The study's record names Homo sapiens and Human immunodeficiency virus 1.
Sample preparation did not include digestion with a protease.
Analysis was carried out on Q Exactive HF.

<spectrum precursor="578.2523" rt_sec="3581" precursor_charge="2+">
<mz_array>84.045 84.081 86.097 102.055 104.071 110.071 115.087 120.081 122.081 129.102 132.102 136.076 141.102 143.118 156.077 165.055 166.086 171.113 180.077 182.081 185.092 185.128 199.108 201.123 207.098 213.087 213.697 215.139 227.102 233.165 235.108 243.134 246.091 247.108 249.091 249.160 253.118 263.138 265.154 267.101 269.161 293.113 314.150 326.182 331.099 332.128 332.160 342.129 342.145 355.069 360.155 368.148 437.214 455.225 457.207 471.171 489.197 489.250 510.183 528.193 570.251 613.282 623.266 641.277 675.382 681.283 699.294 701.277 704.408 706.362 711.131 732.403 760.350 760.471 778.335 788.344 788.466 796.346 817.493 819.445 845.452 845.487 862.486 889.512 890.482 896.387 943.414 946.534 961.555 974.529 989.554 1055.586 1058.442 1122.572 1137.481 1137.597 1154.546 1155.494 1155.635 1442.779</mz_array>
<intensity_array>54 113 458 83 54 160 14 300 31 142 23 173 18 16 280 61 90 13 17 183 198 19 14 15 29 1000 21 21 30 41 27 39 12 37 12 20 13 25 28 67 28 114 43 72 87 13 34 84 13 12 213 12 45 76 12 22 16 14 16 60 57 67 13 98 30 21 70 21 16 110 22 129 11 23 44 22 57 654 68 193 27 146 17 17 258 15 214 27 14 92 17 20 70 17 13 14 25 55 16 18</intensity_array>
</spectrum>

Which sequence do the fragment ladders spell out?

At charge 2+, a precursor m/z of 578.2523 gives a neutral mass of 1154.490 Da.

y ions in order from the C-terminus, measured from water plus a proton (19.018):
y1 156.077: +137.059 = H
y2 269.161: +113.084 = L/I
y3 326.182: +57.021 = G
y4 455.225: +129.043 = E
y5 570.251: +115.026 = D
y6 699.294: +129.043 = E
y7 796.346: +97.052 = P
y8 943.414: +147.068 = F
y9 1058.442: +115.028 = D
Gap between the last y ion and the whole peptide (MH+): 97.06 = P

b series, read from the N-terminus, beginning at a proton (1.007):
b2 213.087: +212.080 = a gap consistent with D + P
b3 360.155: +147.068 = F
b4 457.207: +97.052 = P
b6 701.277: +244.070 = a gap consistent with D + E, or M(+15.99) + P

The peptide in the match is PDFPEDEGIH, at 1154.488 Da by calculation. The ladders do not distinguish L from I.

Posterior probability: 0.99
Fragment ions: 213.087 is b2, 796.346 is y7, 86.097 is imm. L/I, 120.081 is imm. F, 156.077 is y1, 943.414 is y8, 360.155 is b3, 185.092 is a2, 110.071 is imm. H, 641.277 is internal-PEDEGI, 342.129 is internal-PED, 102.055 is imm. E, 455.225 is y4, 326.182 is y3, 1058.442 is y9, 699.294 is y6, 528.193 is internal-PEDEG, 570.251 is y5, 1155.494 is precursor, 84.045 is imm. E-18, 437.214 is y4-18, 778.335 is y7-18, 332.160 is a3, 227.102 is internal-PE, 269.161 is y2, 471.171 is internal-PEDE, 681.283 is y6-18, 701.277 is b6, 489.197 is internal-DFPE, 143.118 is internal-GI-28, 199.108 is internal-PE-28, 342.145 is b3-18, 171.113 is internal-GI, 457.207 is b4